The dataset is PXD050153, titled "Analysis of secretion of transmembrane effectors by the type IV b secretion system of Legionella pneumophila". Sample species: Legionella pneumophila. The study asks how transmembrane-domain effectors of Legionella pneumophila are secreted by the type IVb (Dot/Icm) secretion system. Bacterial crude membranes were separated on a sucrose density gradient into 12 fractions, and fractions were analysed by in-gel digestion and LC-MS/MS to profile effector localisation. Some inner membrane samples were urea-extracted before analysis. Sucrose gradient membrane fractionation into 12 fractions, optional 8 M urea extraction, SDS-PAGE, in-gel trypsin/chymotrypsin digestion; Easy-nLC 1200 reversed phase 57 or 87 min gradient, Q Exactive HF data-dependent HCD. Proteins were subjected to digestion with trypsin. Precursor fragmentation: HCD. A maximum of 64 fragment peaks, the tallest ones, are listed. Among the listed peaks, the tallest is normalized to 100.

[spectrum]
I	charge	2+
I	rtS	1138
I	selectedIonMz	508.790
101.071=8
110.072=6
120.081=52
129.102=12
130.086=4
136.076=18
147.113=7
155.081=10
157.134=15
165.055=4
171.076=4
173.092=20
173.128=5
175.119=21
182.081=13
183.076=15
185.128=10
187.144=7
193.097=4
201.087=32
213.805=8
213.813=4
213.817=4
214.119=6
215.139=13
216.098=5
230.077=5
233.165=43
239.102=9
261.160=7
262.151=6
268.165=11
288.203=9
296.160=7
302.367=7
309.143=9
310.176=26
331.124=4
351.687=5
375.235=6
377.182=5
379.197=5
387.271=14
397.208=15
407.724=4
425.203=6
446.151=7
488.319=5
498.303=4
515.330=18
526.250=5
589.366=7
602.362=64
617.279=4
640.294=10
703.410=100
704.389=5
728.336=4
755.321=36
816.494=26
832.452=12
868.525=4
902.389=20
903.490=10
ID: EAITSQVIR, 99%
Backbone bonds with an ion: 7 of 8
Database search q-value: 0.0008
Source protein: Protein-export protein SecB (secB, Q5ZT57)
Position in protein: 117-125
Order taken from the database: E1-A2
Annotation: 703.410 -> y6, 602.362 -> y5, 201.087 -> b2, 816.494 -> y7, 175.119 -> y1, 173.092 -> a2, 515.330 -> y4, 183.076 -> b2-H2O, 397.208 -> b4-H2O, 157.134 -> int. AI-CO, 387.271 -> y3, 215.139 -> int. IT, 185.128 -> int. AI, 288.203 -> y2, 101.071 -> imm(Q), 296.160 -> b3-H2O, 187.144 -> int. IT-CO, 216.098 -> int. SQ, 498.303 -> y4-NH3